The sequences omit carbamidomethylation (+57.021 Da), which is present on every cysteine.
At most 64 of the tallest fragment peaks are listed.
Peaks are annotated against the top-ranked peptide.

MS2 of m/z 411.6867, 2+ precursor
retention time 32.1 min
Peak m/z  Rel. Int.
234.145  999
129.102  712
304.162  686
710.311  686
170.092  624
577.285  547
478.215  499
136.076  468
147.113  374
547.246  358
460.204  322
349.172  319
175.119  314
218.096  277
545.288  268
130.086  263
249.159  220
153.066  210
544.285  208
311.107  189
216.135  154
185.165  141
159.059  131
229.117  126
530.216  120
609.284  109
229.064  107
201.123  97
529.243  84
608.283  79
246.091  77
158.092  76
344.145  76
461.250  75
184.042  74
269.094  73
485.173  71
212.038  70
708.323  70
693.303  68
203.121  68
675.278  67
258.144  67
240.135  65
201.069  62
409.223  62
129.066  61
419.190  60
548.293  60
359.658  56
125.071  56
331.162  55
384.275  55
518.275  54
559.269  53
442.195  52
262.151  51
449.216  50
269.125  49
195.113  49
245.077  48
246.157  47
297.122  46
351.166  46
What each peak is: y1 +K (147.113), y2 +S (234.145), y3 +D (349.172), y4 +E (478.215), y5 +V (577.285), y6 +M (708.323), b2 +NM (246.091), y1-H2O (129.102), y1-NH3 (130.086), y2-H2O (216.135), y3-H2O (331.162), y4-H2O (460.204), y5-H2O (559.269), b2-NH3 (229.064), a2 (218.096), internal VED (344.145)
Interpretation: NMVEDSK
Conf.: 99%
Runners-up: nothing close
Precursor mass error: -0.1 ppm; Cleavages seen: 6 of 6; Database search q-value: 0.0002; Source protein: Structural maintenance of chromosomes protein 2 (SMC2, O95347); Protein positions: 337-343; Protein's organism: Homo sapiens

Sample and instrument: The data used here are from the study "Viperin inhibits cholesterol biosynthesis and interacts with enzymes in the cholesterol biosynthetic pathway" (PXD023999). The sample is from Homo sapiens. Experimental condition: strain: HEK293T; material: cells; genotype: 3x-FLAG empty vector; treatment: anti-FLAG pull-down; extract: anti-FLAG immunoprecipitation. Peptides were generated by digestion with trypsin. Recorded with HCD fragmentation (instrument: Orbitrap Fusion).